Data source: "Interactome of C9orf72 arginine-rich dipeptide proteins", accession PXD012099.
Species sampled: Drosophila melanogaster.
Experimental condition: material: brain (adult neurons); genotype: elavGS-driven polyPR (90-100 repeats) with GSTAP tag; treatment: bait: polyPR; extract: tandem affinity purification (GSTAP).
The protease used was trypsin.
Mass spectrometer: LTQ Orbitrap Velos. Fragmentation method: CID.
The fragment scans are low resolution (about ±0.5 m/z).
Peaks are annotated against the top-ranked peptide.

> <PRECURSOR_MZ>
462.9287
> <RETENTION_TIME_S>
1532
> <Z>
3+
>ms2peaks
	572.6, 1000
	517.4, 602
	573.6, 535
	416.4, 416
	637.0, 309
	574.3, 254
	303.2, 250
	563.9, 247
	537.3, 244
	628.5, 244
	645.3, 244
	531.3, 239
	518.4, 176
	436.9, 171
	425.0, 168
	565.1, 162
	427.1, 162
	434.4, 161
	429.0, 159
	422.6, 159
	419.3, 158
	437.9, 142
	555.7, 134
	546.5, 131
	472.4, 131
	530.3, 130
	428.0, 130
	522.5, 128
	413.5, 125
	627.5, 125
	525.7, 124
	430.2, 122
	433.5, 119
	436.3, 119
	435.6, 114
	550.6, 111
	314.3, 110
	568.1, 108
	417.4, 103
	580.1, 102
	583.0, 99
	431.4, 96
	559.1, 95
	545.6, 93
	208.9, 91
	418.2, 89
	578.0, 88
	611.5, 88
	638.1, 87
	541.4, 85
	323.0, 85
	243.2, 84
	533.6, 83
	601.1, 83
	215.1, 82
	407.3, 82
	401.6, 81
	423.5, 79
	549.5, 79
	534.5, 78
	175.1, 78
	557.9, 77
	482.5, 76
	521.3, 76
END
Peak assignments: 175.1 -> y(1) | 243.2 -> b(2) | 303.2 -> y(2) | 416.4 -> y(3) | 417.4 -> y(3) isotope | 482.5 -> b(4)-H2O | 517.4 -> y(4) | 518.4 -> y(4) isotope | 572.6 -> y(9)++ | 637.0 -> y(10)++ | 645.3 -> y(5)
Possible identities:
#1 NKKELEQTIQR - very high, 98%
Molecular formula: C58H103N19O20 | Precursor mass error: +1.1 ppm | Backbone bonds with an ion: 7 of 10 | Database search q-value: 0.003 | Residues the ladder does not order: K3-E6